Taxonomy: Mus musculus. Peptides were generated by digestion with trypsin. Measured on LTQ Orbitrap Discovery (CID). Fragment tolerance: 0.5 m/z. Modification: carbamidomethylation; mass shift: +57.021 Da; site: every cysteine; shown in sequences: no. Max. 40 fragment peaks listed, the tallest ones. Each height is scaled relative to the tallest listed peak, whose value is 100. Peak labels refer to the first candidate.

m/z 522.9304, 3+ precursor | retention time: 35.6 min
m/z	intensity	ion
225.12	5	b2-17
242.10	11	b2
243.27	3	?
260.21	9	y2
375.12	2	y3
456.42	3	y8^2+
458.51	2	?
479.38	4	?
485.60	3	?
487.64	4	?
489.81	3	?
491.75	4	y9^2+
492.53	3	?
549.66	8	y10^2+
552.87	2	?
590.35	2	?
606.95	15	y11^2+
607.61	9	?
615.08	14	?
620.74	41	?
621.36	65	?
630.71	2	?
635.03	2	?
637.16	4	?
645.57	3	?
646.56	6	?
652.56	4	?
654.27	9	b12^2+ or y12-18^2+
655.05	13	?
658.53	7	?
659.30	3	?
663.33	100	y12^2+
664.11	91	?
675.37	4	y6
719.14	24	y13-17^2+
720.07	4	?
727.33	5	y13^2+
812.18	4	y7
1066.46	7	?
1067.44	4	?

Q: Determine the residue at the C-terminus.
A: K, that is, lysine.

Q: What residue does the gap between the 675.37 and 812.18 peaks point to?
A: The spacing comes out at 136.81. That corresponds to histidine (H), residue mass 137.06.

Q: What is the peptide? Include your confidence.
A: LQLDDAVHANDDLK [secure, 99%]